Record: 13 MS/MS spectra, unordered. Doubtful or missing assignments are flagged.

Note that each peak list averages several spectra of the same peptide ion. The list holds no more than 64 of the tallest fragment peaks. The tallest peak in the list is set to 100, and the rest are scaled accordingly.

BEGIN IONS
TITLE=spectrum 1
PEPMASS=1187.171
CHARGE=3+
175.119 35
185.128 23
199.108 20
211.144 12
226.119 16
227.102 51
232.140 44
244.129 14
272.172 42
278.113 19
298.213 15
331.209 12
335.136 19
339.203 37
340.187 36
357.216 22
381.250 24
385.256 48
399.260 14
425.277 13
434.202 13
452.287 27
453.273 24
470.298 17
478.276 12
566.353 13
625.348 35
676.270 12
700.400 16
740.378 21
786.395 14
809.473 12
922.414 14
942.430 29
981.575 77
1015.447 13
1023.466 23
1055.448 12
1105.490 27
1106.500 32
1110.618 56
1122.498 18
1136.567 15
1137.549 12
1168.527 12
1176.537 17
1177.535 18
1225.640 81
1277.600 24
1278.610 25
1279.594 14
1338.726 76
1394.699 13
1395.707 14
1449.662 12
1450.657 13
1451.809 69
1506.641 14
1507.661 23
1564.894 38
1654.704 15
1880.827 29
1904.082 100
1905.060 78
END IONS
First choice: GSMEEWQAM[Oxidation]GVM[Oxidation]NYEM[Oxidation]ESATLLTMC[Carbamidomethyl]ASQGLR (prob. 0.20); else GSM[Oxidation]EEWQAM[Oxidation]GVMNYEM[Oxidation]ESATLLTMC[Carbamidomethyl]ASQGLR (prob. 0.15); else GSM[Oxidation]EEWQAM[Oxidation]GVM[Oxidation]NYEMESATLLTMC[Carbamidomethyl]ASQGLR (prob. 0.10); else GSM[Oxidation]EEWQAMGVM[Oxidation]NYEM[Oxidation]ESATLLTMC[Carbamidomethyl]ASQGLR (prob. 0.10); else something else (prob. 0.45)
Positional isomers that this scan does not fully resolve.
Interpreted peaks (best match): y1 at 175.119, y9 at 1023.466, y10 at 1136.567, y8 at 922.414

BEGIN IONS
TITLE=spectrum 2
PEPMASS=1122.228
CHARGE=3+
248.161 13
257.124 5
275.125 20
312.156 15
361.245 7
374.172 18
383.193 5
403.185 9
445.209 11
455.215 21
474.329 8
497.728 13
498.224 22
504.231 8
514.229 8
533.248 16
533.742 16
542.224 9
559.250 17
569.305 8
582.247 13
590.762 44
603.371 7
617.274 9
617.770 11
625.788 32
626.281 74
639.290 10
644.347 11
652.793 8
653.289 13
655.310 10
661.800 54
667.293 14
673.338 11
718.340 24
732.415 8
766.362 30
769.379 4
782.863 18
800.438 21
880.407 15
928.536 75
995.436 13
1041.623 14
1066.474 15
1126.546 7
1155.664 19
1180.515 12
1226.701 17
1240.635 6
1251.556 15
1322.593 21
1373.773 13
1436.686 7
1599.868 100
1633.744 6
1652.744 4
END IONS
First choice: HHQTYVNN[Deamidated]ANAALESLPEFAN[Deamidated]LPVEELITK (prob. 0.85); else HHQTYVN[Deamidated]NANAALESLPEFAN[Deamidated]LPVEELITK (prob. 0.10)
Positional isomers that this scan does not fully resolve.
Elemental formula: C150H230N38O50
Bond coverage: 20 of 29
Protein: Superoxide dismutase [Mn] (sodA, P00448)
Interpreted peaks (best match): y8 at 928.536, b11++ at 626.281, b12++ at 661.800, b10++ at 590.762, b6 at 766.362, b13++ at 718.340, b8++ at 498.224, internal-PVEE at 455.215, b12 at 1322.593, b2 at 275.125, b14++ at 782.863, internal-PEF at 374.172, b9++ at 533.742, b7 at 880.407, b9 at 1066.474, b11 at 1251.556, b5 at 667.293, y9 at 1041.623, b12-NH3++ at 653.289, b10-NH3++ at 582.247, y2 at 248.161, b8 at 995.436, b10 at 1180.515, internal-PEFA at 445.209, b11-NH3++ at 617.770, b3 at 403.185, b11-H2O++ at 617.274, y4 at 474.329, b4 at 504.231, b12-H2O++ at 652.793, y6 at 732.415, y5 at 603.371, y3 at 361.245, b15-H2O at 1633.744, internal-ANA at 257.124

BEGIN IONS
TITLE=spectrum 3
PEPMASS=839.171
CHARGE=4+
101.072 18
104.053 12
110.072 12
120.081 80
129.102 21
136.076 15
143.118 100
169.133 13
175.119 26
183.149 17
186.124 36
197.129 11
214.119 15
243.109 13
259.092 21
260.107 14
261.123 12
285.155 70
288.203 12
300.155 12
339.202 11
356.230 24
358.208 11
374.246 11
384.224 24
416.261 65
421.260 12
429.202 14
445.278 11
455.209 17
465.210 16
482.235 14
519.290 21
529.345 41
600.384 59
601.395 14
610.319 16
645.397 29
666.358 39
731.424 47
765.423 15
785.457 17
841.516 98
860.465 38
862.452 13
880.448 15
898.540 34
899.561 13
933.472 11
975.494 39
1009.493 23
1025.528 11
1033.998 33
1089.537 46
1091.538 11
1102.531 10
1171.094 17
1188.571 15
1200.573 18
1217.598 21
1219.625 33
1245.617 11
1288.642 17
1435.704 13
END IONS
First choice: GLNVM[Oxidation]QN[Deamidated]LLTAHPDVQAVFAQNDEMALGALR (prob. 0.98)
Elemental formula: C144H233N41O47S2
Bond coverage: 15 of 30
Protein: Ribose import binding protein RbsB (rbsB, P02925)
Interpreted peaks: a2 at 143.118, Imm-F at 120.081, b3 at 285.155, y4 at 416.261, y6 at 600.384, y7 at 731.424, y10 at 1089.537, y5 at 529.345, y9 at 975.494, y8 at 860.465, internal-NV-CO at 186.124, y1 at 175.119, a4 at 356.230, b4 at 384.224, y11 at 1217.598, y11-NH3 at 1200.573, Imm-Q at 101.072, y12 at 1288.642, internal-PDVQAV at 610.319, internal-NV at 214.119, y6 iso1 at 601.395, y13 at 1435.704, internal-QN at 243.109, y2 at 288.203, Imm-H at 110.072, Imm-M at 104.053, y20++ at 1091.538

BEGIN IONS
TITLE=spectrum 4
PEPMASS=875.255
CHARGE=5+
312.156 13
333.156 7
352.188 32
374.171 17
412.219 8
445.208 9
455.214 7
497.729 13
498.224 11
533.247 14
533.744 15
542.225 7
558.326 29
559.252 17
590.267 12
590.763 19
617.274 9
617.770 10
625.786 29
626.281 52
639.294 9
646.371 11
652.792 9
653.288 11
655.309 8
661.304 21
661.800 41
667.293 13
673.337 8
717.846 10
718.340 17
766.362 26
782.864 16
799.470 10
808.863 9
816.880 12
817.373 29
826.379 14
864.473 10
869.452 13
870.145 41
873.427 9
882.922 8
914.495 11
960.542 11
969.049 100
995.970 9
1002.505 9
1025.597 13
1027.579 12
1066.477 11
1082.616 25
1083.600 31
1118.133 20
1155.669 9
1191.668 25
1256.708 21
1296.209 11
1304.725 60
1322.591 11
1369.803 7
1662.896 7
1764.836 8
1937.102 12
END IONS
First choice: HHQTYVNN[Deamidated]ANAALESLPEFANLPVEELITKLDQLPADKK (prob. 0.45); else HHQTYVN[Deamidated]NANAALESLPEFANLPVEELITKLDQLPADKK (prob. 0.40); else HHQTYVNNAN[Deamidated]AALESLPEFANLPVEELITKLDQLPADKK (prob. 0.10)
Positional isomers that this scan does not fully resolve.
Protein: Superoxide dismutase [Mn] (sodA, P00448)
Interpreted peaks (best match): y17++ at 969.049, y23++ at 1304.725, b11++ at 626.281, b12++ at 661.800, y23+++ at 870.145, b15-H2O++ at 817.373, y5 at 558.326, b6 at 766.362, y21++ at 1191.668, y19++ at 1082.616, y11 at 1256.708, y20++ at 1118.133, b10++ at 590.763, b13++ at 718.340, internal-PEF at 374.171, internal-PEFAN at 559.252, b14++ at 782.864, b9++ at 533.744, b15++ at 826.379, y18++ at 1025.597, b5 at 667.293, y17 at 1937.102, y9 at 1027.579, y8 at 914.495, b8++ at 498.224, b12-NH3++ at 653.288, y17+++ at 646.371, b9 at 1066.477, y23-NH3++ at 1296.209, y17-NH3++ at 960.542, b12 at 1322.591, y7 at 799.470, b11-NH3++ at 617.770, internal-PEFA at 445.208, b18++ at 995.970, b11-H2O++ at 617.274, y10 at 1155.669, a5 at 639.294, b12-H2O++ at 652.792, internal-PADK at 412.219, b16 at 1764.836, b16++ at 882.922, y12 at 1369.803, internal-PVEE at 455.214, internal-FAN at 333.156

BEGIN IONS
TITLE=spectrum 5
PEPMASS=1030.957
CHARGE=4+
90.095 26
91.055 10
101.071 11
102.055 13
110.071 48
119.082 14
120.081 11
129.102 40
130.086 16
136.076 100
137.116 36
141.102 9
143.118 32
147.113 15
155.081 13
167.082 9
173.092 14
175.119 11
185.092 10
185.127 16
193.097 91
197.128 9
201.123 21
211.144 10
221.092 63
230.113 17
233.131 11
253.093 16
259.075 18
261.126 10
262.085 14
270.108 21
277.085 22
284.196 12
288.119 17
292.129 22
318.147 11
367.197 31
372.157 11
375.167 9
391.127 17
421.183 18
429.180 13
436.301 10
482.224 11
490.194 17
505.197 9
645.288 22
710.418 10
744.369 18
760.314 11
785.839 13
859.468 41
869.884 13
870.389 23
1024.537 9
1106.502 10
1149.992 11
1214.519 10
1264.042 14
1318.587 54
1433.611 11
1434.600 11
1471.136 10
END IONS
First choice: GYATDIEM[Oxidation]IGIEDGIVEFHRNN[Deamidated]ETTSC[Carbamidomethyl]KYDYDGYK (prob. 0.45); else GYATDIEM[Oxidation]IGIEDGIVEFHRN[Deamidated]NETTSC[Carbamidomethyl]KYDYDGYK (prob. 0.45)
Positional isomers that this scan does not fully resolve.
Protein: Metal-binding protein ZinT (zinT, P76344)
Interpreted peaks (best match): Imm-Y at 136.076, a2 at 193.097, b2 at 221.092, Imm-H at 110.071, y1-H2O at 129.102, y3 at 367.197, internal-EM[Oxidation] at 277.085, y5 at 645.288, b3 at 292.129, internal-ATD-H2O at 270.108, internal-EM[Oxidation]-H2O at 259.075, b5-H2O at 490.194, internal-ATD at 288.119, y1-NH3 at 130.086, y1 at 147.113, y20++ at 1264.042, internal-AT at 173.092, internal-AT-H2O at 155.081, Imm-E at 102.055, internal-IGI at 284.196, internal-M[Oxidation]IG at 318.147, y4 at 482.224, y6 at 760.314, y18++ at 1149.992, internal-M[Oxidation]I-CO at 233.131, Imm-F at 120.081, y19++ at 1214.519, internal-M[Oxidation]I at 261.126, y24++ at 1471.136, b4-H2O at 375.167, internal-DIEM[Oxidation] at 505.197

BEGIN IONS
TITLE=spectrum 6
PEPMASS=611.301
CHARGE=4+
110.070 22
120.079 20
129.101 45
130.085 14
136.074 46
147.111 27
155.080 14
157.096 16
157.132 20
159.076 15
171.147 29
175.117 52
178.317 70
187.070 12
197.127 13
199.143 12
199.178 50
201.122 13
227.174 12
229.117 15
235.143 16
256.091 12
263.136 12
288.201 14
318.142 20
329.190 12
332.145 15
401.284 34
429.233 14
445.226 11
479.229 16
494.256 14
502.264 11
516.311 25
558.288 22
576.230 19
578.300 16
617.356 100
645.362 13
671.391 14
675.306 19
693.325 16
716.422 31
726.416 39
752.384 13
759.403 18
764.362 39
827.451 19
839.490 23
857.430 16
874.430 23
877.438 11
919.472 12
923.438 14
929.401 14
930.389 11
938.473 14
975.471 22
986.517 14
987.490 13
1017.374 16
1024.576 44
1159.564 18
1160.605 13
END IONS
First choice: HNINVN[Deamidated]AIAPGYMATN[Deamidated]NTQQLR (prob. 0.90); else HNINVN[Deamidated]AIAPGYMATNN[Deamidated]TQQLR (prob. 0.05)
Positional isomers that this scan does not fully resolve.
Elemental formula: C103H164N32O35S
Bond coverage: 11 of 21
Protein: 2-dehydro-3-deoxy-D-gluconate 5-dehydrogenase (kduD, P37769)
Interpreted peaks (best match): y1 at 175.117, Imm-Y at 136.074, b7 at 764.362, y7 at 874.430, Imm-H at 110.070, y8 at 975.471, internal-PGY at 318.142, b6-H2O at 675.306, y6 at 759.403, b5 at 578.300, b4 at 479.229, b6 at 693.325, y2 at 288.201, y5 at 645.362, b8 at 877.438

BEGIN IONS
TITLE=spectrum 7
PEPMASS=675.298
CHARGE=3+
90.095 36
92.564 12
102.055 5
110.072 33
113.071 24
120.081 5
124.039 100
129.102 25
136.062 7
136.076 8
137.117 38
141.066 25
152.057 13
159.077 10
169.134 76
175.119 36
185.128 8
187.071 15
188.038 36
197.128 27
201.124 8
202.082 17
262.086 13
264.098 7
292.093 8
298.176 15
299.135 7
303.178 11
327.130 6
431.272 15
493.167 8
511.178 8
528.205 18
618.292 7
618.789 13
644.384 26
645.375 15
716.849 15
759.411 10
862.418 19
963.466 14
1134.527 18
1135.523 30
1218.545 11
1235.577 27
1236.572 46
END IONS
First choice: GM[Oxidation]GESNPVTGN[Deamidated]TCDNVKQR (prob. 0.90); else GM[Oxidation]GESN[Deamidated]PVTGNTCDNVKQR (prob. 0.05)
Positional isomers that this scan does not fully resolve.
Elemental formula: C78H130N26O33S2
Bond coverage: 11 of 18
Protein: Outer membrane protein A (ompA, P0A910)
Interpreted peaks (best match): y11 at 1236.572, y1 at 175.119, y10 at 1135.523, y5 at 644.384, b2-CH4SO at 141.066, y7 at 862.418, b6-CH4SO at 528.205, y13++ at 716.849, internal-PVT at 298.176, y3 at 431.272, y8 at 963.466, y11++ at 618.789, b3 at 262.086, y2 at 303.178, y11-H2O at 1218.545, y6 at 759.411, internal-SNP at 299.135, b4-CH4SO at 327.130, Imm-E at 102.055

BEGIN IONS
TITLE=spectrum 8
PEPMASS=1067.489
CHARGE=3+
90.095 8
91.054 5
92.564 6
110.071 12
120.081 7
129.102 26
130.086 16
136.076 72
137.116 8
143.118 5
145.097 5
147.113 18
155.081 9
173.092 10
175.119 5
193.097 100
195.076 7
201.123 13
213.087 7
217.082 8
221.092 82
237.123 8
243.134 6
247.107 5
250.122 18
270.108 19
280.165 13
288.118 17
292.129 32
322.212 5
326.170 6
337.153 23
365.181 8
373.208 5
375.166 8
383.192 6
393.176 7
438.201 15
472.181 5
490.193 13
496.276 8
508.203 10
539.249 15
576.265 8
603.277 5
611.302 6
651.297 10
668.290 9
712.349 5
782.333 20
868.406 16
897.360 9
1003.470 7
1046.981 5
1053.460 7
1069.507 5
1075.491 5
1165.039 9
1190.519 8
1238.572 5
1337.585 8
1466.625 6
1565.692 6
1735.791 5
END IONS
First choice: GYATDIEMIGIEDGIVEFHRNN[Deamidated]ETTSC[Carbamidomethyl]K (prob. 0.45); else GYATDIEMIGIEDGIVEFHRN[Deamidated]NETTSC[Carbamidomethyl]K (prob. 0.45)
Positional isomers that this scan does not fully resolve.
Protein: Metal-binding protein ZinT (zinT, P76344)
Interpreted peaks (best match): a2 at 193.097, b2 at 221.092, Imm-Y at 136.076, b3 at 292.129, y1-H2O at 129.102, internal-ATD-H2O at 270.108, y1 at 147.113, internal-ATD at 288.118, y14++ at 868.406, y1-NH3 at 130.086, b5-H2O at 490.193, Imm-H at 110.071, internal-AT at 173.092, b5 at 508.203, internal-AT-H2O at 155.081, b4-H2O at 375.166, internal-TD at 217.082, a4 at 365.181, b4 at 393.176, Imm-F at 120.081, internal-IE at 243.134, y18++ at 1075.491, internal-AT-CO at 145.097, b6-H2O at 603.277, b22++ at 1238.572, y14 at 1735.791

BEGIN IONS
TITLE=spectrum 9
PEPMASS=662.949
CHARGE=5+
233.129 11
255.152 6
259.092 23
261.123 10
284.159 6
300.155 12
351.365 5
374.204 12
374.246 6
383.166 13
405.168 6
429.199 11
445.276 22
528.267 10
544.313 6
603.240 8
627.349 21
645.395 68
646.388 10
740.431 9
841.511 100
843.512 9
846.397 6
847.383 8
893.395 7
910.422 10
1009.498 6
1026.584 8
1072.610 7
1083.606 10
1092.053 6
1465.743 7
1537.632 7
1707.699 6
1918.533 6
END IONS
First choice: GIEEVGPNNVPYIVATITSN[Deamidated]SAGGQPVSLANLK (prob. 0.90)
Elemental formula: C145H236N38O50
Bond coverage: 11 of 32
Protein: Tryptophanase (tnaA, P0A853)
Interpreted peaks: y8 at 841.511, y6 at 645.395, internal-EE at 259.092, y4 at 445.276, internal-GPNN at 383.166, b3 at 300.155, internal-PYI at 374.204, b4 at 429.199, internal-PY-CO at 233.129, y11 at 1083.606, y6 iso1 at 646.388, b5 at 528.267, b9 at 910.422, internal-PY at 261.123, y10 at 1026.584, b9-NH3 at 893.395, internal-PVS at 284.159, b10 at 1009.498, internal-PYIVA at 544.313, y3 at 374.246

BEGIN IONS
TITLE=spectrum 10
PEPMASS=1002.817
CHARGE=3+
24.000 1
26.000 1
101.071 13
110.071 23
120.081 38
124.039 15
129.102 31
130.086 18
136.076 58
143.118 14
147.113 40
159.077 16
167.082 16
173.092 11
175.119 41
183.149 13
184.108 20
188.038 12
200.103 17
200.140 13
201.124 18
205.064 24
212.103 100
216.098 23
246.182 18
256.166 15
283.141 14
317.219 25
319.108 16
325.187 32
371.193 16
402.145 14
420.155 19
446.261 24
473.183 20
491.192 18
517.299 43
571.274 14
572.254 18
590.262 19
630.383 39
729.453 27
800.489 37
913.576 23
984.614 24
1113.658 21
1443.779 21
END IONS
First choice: GM[Oxidation]NTAVGDEGGYAPNLGSN[Deamidated]AEALAVIAEAVK (prob. 0.90); else GM[Oxidation]NTAVGDEGGYAPN[Deamidated]LGSNAEALAVIAEAVK (prob. 0.10)
Positional isomers that this scan does not fully resolve.
Elemental formula: C127H204N34O48S
Bond coverage: 17 of 30
Protein: Enolase (eno, P0A6P9)
Interpreted peaks (best match): internal-PN at 212.103, Imm-Y at 136.076, y5 at 517.299, y1 at 147.113, y6 at 630.383, y8 at 800.489, internal-PNL at 325.187, y1-H2O at 129.102, y7 at 729.453, y3 at 317.219, y4 at 446.261, y10 at 984.614, b2 at 205.064, y9 at 913.576, internal-NT at 216.098, y11 at 1113.658, y15 at 1443.779, b5-H2O at 473.183, internal-PN-CO at 184.108, b4 at 420.155, b6 at 590.262, b6-H2O at 572.254, y2 at 246.182, b5 at 491.192, y1-NH3 at 130.086, internal-AEAV at 371.193, b3 at 319.108, internal-ALA at 256.166, b4-H2O at 402.145, internal-APN at 283.141, internal-TA at 173.092

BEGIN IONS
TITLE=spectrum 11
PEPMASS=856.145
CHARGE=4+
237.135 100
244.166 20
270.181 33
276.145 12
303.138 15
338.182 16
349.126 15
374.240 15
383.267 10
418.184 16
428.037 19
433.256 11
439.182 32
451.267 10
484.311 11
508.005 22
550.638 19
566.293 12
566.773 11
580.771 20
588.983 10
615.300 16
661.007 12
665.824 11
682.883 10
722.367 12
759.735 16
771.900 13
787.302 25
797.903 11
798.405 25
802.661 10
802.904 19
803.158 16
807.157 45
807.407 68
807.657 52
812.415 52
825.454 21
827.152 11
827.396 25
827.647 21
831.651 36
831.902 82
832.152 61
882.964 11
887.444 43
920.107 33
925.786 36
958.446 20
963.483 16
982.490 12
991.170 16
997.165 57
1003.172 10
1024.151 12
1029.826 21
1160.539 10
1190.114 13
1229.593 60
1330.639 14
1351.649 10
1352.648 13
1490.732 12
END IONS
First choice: HVTLN[Deamidated]GS[Phospho]EES[Phospho]IITDDERPFVAHRPSAVQR (prob. 0.55); else HVTLN[Deamidated]GS[Phospho]EESIIT[Phospho]DDERPFVAHRPSAVQR (prob. 0.25); else HVTLN[Deamidated]GSEES[Phospho]IIT[Phospho]DDERPFVAHRPSAVQR (prob. 0.05)
Positional isomers that this scan does not fully resolve.
Interpreted peaks (best match): b2 at 237.135, precursor-H3PO4++++ iso1 at 831.902, precursor-H3PO4++++ iso2 at 832.152, precursor-H3PO4++++ at 831.651, y14++ at 825.454, y14+++ at 550.638, b3 at 338.182, y17-NH3++ at 982.490, b5 at 566.293, y17+++ at 661.007, b4-H2O at 433.256, y15++ at 882.964, y12++ at 682.883, b4 at 451.267, y15+++ at 588.983

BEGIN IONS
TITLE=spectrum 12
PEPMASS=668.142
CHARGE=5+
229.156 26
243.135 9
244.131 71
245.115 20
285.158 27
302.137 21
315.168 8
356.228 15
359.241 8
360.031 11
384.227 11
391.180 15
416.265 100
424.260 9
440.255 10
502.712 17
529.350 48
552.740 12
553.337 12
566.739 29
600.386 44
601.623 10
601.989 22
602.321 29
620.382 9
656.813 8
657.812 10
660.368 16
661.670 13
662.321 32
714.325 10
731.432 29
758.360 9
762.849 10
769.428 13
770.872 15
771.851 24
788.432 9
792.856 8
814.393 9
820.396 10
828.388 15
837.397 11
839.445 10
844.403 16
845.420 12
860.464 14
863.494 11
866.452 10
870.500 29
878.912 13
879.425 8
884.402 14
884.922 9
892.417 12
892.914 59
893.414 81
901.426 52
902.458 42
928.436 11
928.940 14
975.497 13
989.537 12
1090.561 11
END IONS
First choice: GLNVMQNLLTAHPDVQAVFAQNDEMALGALR (prob. 0.90)
Elemental formula: C144H234N42O45S2
Bond coverage: 10 of 30
Protein: Ribose import binding protein RbsB (rbsB, P02925)
Interpreted peaks: y4 at 416.265, y5 at 529.350, y6 at 600.386, y7 at 731.432, b3 at 285.158, a4 at 356.228, y8 at 860.464, y9 at 975.497, b4 at 384.227, b16++ at 866.452, y3 at 359.241

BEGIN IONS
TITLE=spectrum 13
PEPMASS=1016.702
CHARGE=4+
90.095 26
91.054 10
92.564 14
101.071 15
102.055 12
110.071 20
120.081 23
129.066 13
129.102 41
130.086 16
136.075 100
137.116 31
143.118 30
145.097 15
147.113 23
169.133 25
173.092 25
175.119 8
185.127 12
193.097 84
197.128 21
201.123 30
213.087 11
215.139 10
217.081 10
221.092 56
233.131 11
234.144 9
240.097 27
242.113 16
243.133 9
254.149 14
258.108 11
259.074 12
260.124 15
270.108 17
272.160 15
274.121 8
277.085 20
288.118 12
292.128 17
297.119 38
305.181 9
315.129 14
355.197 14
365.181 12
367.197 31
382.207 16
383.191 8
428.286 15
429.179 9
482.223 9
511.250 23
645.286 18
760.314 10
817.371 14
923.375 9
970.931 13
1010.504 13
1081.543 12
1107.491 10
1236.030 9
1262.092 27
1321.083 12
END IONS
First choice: GYATDIEM[Oxidation]IGIEDGIVEFHRNN[Deamidated]ETTSCKYDYDGYK (prob. 0.30); else GYATDIEM[Oxidation]IGIEDGIVEFHRN[Deamidated]NETTSCKYDYDGYK (prob. 0.30); else something else (prob. 0.40)
Positional isomers that this scan does not fully resolve.
Interpreted peaks (best match): Imm-Y at 136.075, a2 at 193.097, b2 at 221.092, y1-H2O at 129.102, y3 at 367.197, Imm-F at 120.081, y1 at 147.113, Imm-H at 110.071, y5 at 645.286, b3 at 292.128, internal-ATD-H2O at 270.108, y1-NH3 at 130.086, Imm-E at 102.055, internal-ATD at 288.118, y6 at 760.314, y4 at 482.223, y7 at 923.375, b3-H2O at 274.121

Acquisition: Biological source: Escherichia coli. Fragmentation used: HCD.